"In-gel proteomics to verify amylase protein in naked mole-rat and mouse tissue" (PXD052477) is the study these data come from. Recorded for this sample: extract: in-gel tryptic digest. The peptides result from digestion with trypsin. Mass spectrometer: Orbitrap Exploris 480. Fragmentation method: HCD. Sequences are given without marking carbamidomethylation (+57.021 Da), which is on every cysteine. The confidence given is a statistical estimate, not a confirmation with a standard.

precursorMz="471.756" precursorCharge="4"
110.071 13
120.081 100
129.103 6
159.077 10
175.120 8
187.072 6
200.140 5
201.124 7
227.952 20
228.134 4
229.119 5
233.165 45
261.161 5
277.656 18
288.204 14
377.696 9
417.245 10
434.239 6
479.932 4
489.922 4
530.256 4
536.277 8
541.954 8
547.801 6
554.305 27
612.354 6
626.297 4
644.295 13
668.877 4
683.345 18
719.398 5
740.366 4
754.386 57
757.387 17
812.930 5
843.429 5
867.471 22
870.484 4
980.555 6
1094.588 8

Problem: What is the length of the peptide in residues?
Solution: 16 residues long.

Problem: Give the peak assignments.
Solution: 120.08 imm(F); 754.39 y6; 233.17 a2; 554.31 y4; 867.47 y7; 683.35 y5; 277.66 y4(2+); 288.20 y2; 110.07 imm(H); 417.25 y3; 159.08 int(DA-28); 377.70 y6(2+); 1094.59 y9; 541.95 y14(3+); 175.12 y1; 201.12 int(ID-28); 547.80 y9(2+); 434.24 y7(2+); 187.07 int(DA); 980.56 y8; 261.16 b2; 200.14 int(NI-28); 229.12 int(ID); 719.40 y12(2+); 228.13 int(NI); 489.92 b13(3+); 668.88 y11(2+); 479.93 y12(3+)

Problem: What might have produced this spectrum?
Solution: FIDATNKNIIAEHEIR
Probability correct: 99%

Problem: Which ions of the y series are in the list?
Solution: y1, y2, y3, y4, y5, y6, y7, y8, y9, y11, y12 and y14.

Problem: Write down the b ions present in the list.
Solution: b2 and b13.

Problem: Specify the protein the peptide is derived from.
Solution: Ankyrin repeat and sterile alpha motif domain-containing protein 1B (ANKS1B, A0A0P6J1Q3, Heterocephalus glaber), residues 1114 to 1129 (other genes whose proteins hold it: 1).